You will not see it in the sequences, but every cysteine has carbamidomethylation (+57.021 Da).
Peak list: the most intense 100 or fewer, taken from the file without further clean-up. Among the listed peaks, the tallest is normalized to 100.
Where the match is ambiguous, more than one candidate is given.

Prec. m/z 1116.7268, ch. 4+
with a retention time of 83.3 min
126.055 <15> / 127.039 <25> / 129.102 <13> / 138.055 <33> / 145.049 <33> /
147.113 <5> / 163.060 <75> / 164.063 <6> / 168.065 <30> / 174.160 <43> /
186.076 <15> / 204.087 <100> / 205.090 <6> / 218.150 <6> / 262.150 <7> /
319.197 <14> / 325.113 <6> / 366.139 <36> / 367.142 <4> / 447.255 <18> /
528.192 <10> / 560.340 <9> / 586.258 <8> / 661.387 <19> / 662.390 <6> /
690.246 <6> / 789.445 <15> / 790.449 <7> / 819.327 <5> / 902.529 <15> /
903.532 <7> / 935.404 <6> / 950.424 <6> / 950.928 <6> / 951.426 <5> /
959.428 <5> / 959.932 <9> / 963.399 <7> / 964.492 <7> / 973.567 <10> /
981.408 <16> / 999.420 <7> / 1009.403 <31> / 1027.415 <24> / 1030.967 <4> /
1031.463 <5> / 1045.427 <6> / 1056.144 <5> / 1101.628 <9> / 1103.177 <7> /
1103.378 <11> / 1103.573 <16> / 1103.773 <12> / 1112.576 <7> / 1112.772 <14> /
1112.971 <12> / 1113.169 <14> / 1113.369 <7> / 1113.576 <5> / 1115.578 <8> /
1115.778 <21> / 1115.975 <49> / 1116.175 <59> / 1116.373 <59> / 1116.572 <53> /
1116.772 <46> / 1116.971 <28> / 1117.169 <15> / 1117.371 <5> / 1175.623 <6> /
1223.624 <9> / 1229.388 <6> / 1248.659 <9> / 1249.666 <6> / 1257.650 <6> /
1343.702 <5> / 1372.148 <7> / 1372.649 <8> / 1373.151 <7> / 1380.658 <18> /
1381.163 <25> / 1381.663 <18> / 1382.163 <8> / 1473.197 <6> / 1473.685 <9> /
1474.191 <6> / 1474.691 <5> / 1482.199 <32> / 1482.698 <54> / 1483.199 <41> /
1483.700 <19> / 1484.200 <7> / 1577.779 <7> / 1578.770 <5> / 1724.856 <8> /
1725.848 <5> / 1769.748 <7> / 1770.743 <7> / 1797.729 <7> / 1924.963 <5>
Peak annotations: 147.113 (y1), 218.150 (y2), 319.197 (y3), 447.255 (y4), 560.340 (y5), 661.387 (y6), 789.445 (y7), 902.529 (y8), 973.567 (y9), 1101.628 (y10), 1248.659 (y11), 1577.779 (y14), 1724.856 (y15), 1924.963 (y17), 586.258 (b6), 129.102 (y1-18), 819.327 (b8-17), 1769.748 (b16-18), 138.055 (HexNAc fragment), 168.065 (HexNAc-2H2O), 186.076 (HexNAc-H2O), 204.087 (HexNAc), 366.139 (HexHexNAc), 528.192 (Hex2HexNAc), 1380.658 (Y0(2+)), 1482.199 (Y1(2+)), 205.090 (HexNAc iso1), 367.142 (HexHexNAc iso1), 662.390 (y6 iso1), 790.449 (y7 iso1), 903.532 (y8 iso1), 1249.666 (y11 iso1), 1381.163 (Y0(2+) iso1), 1381.663 (Y0(2+) iso2), 1382.163 (Y0(2+) iso3), 1482.698 (Y1(2+) iso1), 1483.199 (Y1(2+) iso2), 1483.700 (Y1(2+) iso3), 1578.770 (y14 iso1), 1725.848 (y15 iso1), 1770.743 (b16-18 iso1)
Assignment: NSQAN[+1702.5813]ASYSLFDDVM[+15.9949]QALQTLQTAK via the M+1 peak (0.90)
PTMs: an N-glycan of composition HexNAc2Hex8 on N5 and oxidation on M15 | Calculated monoisotopic mass: 4461.8886 Da | Share of listed intensity explained: 43% | Species: Candida albicans | Observed mass: 4462.878 Da (M+1 peak) | Residues the ladder does not order: N1-A6, S7-Y8, S9-L10, D12-V14

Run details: organism=Candida albicans. Experimental condition: strain: SC5314; material: biofilm-derived extracellular vesicles; medium: RPMI 1640 with HEPES; time: 48 h biofilm growth. Protease: trypsin. Instrument used: Q Exactive HF.